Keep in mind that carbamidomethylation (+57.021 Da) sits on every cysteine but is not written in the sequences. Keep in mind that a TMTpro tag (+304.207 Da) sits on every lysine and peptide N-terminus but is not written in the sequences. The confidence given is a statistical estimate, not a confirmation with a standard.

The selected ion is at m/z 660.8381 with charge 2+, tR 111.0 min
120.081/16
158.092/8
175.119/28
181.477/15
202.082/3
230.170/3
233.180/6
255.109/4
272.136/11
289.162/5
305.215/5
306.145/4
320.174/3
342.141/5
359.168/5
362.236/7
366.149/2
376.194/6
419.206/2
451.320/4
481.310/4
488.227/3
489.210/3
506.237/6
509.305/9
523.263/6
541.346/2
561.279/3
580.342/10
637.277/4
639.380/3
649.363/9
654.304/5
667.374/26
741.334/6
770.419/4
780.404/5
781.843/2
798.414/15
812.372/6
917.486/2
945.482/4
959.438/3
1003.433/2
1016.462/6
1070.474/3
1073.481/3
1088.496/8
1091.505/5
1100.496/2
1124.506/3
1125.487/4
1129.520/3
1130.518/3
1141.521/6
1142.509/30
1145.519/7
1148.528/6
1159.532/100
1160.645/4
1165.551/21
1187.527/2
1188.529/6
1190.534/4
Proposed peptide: GFASMFSNR
Conf.: high, 99%
Modified residues: only the fixed ones
Chemical formula: C52[13C]7H90N14[15N]2O16S
Monoisotopic mass: 1319.6617 Da
Mass error: -0.0 ppm
Cleavages seen: 8 of 8
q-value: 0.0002
Protein: Acyl-coenzyme A thioesterase 11 (Acot11, Q8VHQ9)
Taxon: Mus musculus
Neutral mass: 1319.662 Da
Fragment assignments:
m/z 120.081: imm F
m/z 158.092: y1-NH3
m/z 175.119: y1
m/z 202.082: int. SN
m/z 272.136: y2-NH3
m/z 289.162: y2
m/z 305.215: cleaved tag
m/z 306.145: int. FAS
m/z 359.168: y3-NH3
m/z 362.236: b1
m/z 366.149: int. SMF
m/z 376.194: y3
m/z 481.310: a2
m/z 506.237: y4-NH3
m/z 509.305: b2
m/z 523.263: y4
m/z 580.342: b3
m/z 637.277: y5-NH3
m/z 639.380: a4
m/z 649.363: b4-H2O
m/z 654.304: y5
m/z 667.374: b4
m/z 741.334: y6
m/z 770.419: a5
m/z 780.404: b5-H2O
m/z 798.414: b5
m/z 812.372: y7
m/z 917.486: a6
m/z 945.482: b6
m/z 959.438: y8

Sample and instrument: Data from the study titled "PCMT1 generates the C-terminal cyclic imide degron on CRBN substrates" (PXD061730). Species in the dataset: Homo sapiens and Mus musculus. Urea lysis, reduction and alkylation, methanol-chloroform precipitation, Lys-C/trypsin digestion, TMTpro 16-plex labelling, high-pH reverse-phase fractionation into 20 pooled fractions, LC-MS/MS on an Orbitrap Eclipse. Sample details: run type: fraction series; material: hippocampus; tmt channels: wild type and Crbn knockout mice (4 each); fraction: 10. The protease used was trypsin. The spectra come from Orbitrap Eclipse, and fragmentation was by HCD.